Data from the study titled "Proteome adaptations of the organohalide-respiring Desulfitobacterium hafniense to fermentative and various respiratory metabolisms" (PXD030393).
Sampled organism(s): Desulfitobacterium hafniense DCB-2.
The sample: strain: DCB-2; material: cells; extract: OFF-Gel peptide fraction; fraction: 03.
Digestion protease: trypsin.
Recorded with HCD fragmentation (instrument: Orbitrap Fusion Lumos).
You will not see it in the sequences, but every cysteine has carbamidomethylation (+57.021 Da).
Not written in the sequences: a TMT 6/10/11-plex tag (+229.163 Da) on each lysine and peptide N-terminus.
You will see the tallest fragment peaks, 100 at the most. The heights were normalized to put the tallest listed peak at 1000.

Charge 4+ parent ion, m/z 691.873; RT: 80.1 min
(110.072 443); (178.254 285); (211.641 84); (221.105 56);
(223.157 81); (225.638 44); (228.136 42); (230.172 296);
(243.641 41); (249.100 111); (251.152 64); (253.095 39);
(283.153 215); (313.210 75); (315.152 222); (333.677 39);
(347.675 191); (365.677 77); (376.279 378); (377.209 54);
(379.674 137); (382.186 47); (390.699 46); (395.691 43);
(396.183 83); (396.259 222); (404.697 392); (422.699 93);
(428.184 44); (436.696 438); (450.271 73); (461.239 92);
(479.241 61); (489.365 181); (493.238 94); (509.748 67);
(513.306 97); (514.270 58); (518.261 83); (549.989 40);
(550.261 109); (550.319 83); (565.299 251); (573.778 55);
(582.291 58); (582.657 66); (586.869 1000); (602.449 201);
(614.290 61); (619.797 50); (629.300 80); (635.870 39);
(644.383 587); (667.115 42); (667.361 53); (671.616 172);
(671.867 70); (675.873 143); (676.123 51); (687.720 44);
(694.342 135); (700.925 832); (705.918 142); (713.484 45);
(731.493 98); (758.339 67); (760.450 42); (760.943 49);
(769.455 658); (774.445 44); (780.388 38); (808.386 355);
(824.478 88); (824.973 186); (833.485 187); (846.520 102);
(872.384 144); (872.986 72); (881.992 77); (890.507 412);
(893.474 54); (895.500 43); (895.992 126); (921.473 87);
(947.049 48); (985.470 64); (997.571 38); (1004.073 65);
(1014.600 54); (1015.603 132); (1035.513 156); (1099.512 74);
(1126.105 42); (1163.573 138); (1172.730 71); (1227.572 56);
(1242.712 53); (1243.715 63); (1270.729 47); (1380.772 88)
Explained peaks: 376.279 y1+; 489.365 y2+; 602.449 y3+; 731.493 y4+; 846.520 y5+; 1172.730 y8+; 586.869 y8++; 644.383 y9++; 700.925 y10++; 769.455 y11++; 513.306 y11+++; 833.485 y12++; 890.507 y13++; 947.049 y14++; 1004.073 y15++; 1126.105 y17++; 377.209 b1+; 514.270 b2+; 629.300 b3+; 315.152 b3++; 758.339 b4+; 379.674 b4++; 872.384 b5+; 436.696 b5++; 985.470 b6+; 493.238 b6++; 1099.512 b7+; 550.261 b7++; 1227.572 b8+; 614.290 b8++; 713.484 y4-H2O+; 1270.729 y9-NH3+; 635.870 y9-NH3++; 760.450 y11-H2O++; 760.943 y11-NH3++; 824.478 y12-H2O++; 824.973 y12-NH3++; 881.992 y13-NH3++; 450.271 b2-CH4SO+; 565.299 b3-CH4SO+; 694.342 b4-CH4SO+; 808.386 b5-CH4SO+; 428.184 b5-NH3++; 921.473 b6-CH4SO+; 1035.513 b7-CH4SO+; 1163.573 b8-CH4SO+; 675.873 prec-CH4SO++++; 223.157 int HI-CO; 228.136 int NL; 251.152 int HI; 253.095 int HD; 110.072 H immonium; 230.172 cleaved tag; 676.123 prec-CH4SO++++ 13C
Proposed sequence: M(ox)HDENLNQHIDGLRDELIK - firm
Molecular formula: C112[13C]8H196N32[15N]2O38S | Calculated mass: 2763.4380 Da | Backbone bonds with an ion: 16 of 18 | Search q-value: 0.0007 | From protein: Dipeptidase (Dhaf_2770, B8FX75) | Residues: 1-19 | Protein's organism: Desulfitobacterium hafniense | Measured neutral mass: 2763.463 Da | Order not shown by the fragments: G12-R14